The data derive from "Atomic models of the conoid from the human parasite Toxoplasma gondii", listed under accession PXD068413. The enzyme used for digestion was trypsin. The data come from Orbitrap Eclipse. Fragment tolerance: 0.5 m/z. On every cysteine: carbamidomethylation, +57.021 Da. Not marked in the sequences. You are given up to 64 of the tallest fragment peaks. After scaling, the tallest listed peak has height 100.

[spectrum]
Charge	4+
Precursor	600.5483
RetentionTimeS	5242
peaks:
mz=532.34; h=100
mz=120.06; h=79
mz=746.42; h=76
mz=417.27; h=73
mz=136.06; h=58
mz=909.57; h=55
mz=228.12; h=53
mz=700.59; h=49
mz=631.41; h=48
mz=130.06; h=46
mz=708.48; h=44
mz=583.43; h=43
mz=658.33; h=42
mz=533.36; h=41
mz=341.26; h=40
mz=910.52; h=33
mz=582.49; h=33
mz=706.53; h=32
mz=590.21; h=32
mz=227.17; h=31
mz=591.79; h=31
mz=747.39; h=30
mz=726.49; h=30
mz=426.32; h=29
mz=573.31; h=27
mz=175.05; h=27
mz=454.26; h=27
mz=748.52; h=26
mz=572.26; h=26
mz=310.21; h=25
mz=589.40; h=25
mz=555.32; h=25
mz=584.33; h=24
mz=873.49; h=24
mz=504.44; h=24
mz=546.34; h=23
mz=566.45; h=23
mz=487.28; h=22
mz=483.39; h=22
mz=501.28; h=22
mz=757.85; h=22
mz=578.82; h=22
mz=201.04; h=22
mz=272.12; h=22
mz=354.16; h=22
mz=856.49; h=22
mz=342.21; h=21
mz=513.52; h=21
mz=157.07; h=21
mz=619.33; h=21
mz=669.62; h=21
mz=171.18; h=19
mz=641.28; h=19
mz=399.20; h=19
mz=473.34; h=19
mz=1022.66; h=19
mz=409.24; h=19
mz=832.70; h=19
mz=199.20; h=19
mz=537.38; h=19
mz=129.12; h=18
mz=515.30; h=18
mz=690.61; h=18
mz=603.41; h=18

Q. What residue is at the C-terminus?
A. The residue is arginine (R).

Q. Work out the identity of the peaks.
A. 175.05 [y1]; 417.27 [y4]; 532.34 [y5]; 631.41 [y6]; 746.42 [y7]; 909.57 [y8]; 1022.66 [y9]; 591.79 [y10++]; 129.12 [b2]; 228.12 [b3]; 341.26 [b4]; 454.26 [b5]; 726.49 [b9]; 873.49 [b10]; 515.30 [y5-NH3]; 708.48 [b9-H2O]; 513.52 [b12-H2O++]; 483.39 [a6]; 120.06 [imm F]; 136.06 [imm Y]; 533.36 [y5 13C]; 747.39 [y7 13C]; 910.52 [y8 13C]

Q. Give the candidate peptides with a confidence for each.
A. AGVLLGSAGFVASSCLYDVDGGQR
Probability correct: 0.99
Also possible: none close